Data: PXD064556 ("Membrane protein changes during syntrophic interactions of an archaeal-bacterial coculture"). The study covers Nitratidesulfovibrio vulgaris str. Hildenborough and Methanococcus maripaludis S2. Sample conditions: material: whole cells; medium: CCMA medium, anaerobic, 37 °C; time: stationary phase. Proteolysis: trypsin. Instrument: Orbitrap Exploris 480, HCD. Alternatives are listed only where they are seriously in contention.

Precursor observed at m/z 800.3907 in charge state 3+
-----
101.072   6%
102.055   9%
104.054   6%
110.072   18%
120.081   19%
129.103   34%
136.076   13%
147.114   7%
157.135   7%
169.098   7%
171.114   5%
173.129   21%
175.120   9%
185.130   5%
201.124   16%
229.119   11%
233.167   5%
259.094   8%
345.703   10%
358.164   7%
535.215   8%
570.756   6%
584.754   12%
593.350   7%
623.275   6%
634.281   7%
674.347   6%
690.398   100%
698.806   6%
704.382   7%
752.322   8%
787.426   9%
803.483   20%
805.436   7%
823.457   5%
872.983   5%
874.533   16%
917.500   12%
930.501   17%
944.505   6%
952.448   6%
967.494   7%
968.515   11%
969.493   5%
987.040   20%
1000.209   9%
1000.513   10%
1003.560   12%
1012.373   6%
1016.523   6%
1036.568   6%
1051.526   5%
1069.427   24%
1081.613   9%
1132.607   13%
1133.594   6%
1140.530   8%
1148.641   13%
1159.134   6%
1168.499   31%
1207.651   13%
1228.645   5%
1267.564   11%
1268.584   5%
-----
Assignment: AADDHIEMEGVVEEALPGTLFR
ID confidence: very likely, 90%
Alternative assignments: none
Modified residues: none; Elemental formula: C104H163N27O36S; Mass error: +1.2 ppm; Matched intensity: 52%; Bond coverage: 10 of 21; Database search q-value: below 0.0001; From protein: Translation initiation factor IF-1 2 (infA2, P61687); Position in protein: 2-23; Taxon: Nitratidesulfovibrio vulgaris; Stretches of unproven order: A1-I6, M8-G10, E14-A15, G18-F21
Assigned peaks:
m/z 102.055: imm. E
m/z 104.054: imm. M
m/z 110.072: imm. H
m/z 120.081: imm. F
m/z 157.135: AL-CO internal
m/z 175.120: y1
m/z 185.130: AL internal
m/z 201.124: VE-CO internal
m/z 229.119: VE internal
m/z 259.094: EE internal
m/z 345.703: y6^2
m/z 358.164: VEE internal
m/z 535.215: b10^2
m/z 584.754: b11^2
m/z 593.350: y5
m/z 623.275: b6
m/z 634.281: b12^2
m/z 690.398: y6
m/z 698.806: b13^2
m/z 752.322: b7
m/z 803.483: y7
m/z 1003.560: y9
m/z 1069.427: b10
m/z 1132.607: y10
m/z 1168.499: b11
m/z 1267.564: b12